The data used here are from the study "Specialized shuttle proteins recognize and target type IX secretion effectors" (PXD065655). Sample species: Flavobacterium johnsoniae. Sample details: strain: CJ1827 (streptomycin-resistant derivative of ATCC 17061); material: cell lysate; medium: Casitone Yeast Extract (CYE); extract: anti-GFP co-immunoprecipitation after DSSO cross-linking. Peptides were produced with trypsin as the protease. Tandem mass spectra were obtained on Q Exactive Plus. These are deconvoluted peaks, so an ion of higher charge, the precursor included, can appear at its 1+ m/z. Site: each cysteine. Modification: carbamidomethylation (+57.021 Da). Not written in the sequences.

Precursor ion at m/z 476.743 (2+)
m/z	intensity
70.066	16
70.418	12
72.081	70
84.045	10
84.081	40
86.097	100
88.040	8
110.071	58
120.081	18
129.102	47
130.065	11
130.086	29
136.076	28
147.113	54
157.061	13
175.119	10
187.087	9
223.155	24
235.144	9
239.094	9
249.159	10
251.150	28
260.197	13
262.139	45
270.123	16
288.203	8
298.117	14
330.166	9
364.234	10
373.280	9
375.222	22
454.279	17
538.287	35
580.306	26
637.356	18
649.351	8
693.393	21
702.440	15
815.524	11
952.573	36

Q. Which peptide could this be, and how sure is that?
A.
1) EWVYIDK: 0.99

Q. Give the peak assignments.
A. 72.081 = imm(V), 84.045 = imm(E-H2O), 84.081 = imm(K-NH3), 86.097 = imm(L/I), 88.040 = imm(D), 129.102 = y1-H2O, 130.086 = y1-NH3, 136.076 = imm(Y), 147.113 = y1, 262.139 = y2, 298.117 = b2-H2O, 375.222 = y3, 538.287 = y4, 637.356 = y5

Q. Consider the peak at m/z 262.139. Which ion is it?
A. m/z 262.139: y2, the last 2 residues (DK), charge 1+.

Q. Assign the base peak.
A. m/z: 86.097 | Ion: imm(L/I) | Description: the immonium ion of leucine or isoleucine